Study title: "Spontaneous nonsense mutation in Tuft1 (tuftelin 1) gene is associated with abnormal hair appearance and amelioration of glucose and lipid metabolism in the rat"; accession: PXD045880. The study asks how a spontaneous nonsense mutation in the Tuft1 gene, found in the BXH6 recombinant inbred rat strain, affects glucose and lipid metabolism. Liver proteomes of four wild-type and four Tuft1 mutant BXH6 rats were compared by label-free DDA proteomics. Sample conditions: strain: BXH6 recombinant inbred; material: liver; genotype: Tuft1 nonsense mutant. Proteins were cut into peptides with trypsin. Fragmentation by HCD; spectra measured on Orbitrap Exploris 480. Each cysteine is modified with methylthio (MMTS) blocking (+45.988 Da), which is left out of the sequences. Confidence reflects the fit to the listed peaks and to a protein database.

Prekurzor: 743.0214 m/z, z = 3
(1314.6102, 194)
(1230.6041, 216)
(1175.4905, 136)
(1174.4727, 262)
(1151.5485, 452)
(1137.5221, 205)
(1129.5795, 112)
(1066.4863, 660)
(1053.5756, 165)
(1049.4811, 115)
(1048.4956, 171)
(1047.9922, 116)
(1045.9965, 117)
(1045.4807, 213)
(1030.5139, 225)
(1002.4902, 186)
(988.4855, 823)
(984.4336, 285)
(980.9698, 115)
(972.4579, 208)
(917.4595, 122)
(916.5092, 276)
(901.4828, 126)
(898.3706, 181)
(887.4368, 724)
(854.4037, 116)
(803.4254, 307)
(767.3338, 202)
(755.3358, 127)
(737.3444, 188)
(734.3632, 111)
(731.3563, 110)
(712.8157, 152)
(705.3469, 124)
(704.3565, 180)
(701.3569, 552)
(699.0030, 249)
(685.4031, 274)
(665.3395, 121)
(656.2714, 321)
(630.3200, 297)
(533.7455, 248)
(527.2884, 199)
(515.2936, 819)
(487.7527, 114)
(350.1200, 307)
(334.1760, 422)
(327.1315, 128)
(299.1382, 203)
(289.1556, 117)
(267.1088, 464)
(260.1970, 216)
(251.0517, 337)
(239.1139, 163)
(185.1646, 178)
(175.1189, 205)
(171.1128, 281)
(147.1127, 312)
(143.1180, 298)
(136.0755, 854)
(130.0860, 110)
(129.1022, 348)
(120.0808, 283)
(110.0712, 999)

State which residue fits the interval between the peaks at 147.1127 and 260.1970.
Observed difference: 113.0843. Matching residue: leucine or isoleucine (L/I). Residue mass: 113.0841.

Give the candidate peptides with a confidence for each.
1) HEQGSVEMFEHLVNSNELK	99%

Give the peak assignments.
Imm-H (110.0712); b(2) (267.1088); y(1)-H2O (129.1022); b(11)^2 (656.2714); y(1) (147.1127); y(7) (803.4254); b(17)^2 (984.4336); Imm-F (120.0808); y(8) (916.5092); b(10) (1174.4727); y(2) (260.1970); y(17)-NH3^2 (972.4579); b(7) (767.3338); y(9)^2 (527.2884); parent-NH3^3 (737.3444); b(8) (898.3706); y(6) (704.3565); y(9) (1053.5756); a(2) (239.1139); b(12)^2 (712.8157); y(11)^2 (665.3395); y(17)^2 (980.9698); y(1)-NH3 (130.0860)
Likely interfering peptide: AVYYTWADPVGSR, 2+, precursor 742.86. Ions: b(2) (171.1128); y(1) (175.1189); b(3) (334.1760); y(5) (515.2936); y(6) (630.3200); y(7) (701.3569); y(8) (887.4368); y(9) (988.4855); y(10) (1151.5485); y(11) (1314.6102)